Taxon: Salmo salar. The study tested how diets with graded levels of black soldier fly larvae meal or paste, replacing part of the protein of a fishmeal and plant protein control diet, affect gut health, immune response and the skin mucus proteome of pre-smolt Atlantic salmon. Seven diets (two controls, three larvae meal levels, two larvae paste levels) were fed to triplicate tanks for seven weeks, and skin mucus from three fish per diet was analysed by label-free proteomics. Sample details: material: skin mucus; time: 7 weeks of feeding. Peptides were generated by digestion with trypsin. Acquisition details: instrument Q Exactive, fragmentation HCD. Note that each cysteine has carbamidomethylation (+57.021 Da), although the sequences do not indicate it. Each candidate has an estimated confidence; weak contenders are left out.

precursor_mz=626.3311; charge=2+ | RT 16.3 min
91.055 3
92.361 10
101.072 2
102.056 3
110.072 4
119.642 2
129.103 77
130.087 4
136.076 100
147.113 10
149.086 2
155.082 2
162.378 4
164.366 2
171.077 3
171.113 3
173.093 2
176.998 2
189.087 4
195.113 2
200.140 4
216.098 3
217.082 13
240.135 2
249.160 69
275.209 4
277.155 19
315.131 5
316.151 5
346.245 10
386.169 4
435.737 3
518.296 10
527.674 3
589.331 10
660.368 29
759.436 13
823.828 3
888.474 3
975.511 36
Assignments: 136.076 immonium Y, 129.103 y1-H2O, 249.160 a2, 975.511 y10, 660.368 y7, 277.155 b2, 217.082 SE internal, 759.436 y8, 147.113 y1, 346.245 y3, 518.296 y5, 589.331 y6, 315.131 AAGD internal, 316.151 SEV internal, 200.140 AK internal, 189.087 SE-CO internal, 275.209 y2, 130.087 y1-NH3, 435.737 y9-H2O^2, 888.474 y9, 171.113 VA internal, 102.056 immonium E
Interpretation: YLSEVAAGDAKK
P(correct): 99%
Alternative assignments: n/a
Error: -2.4 ppm
Share of listed intensity explained: 88%
Bond coverage: 9 of 11
Stretches of unproven order: Y1-L2, G8-D9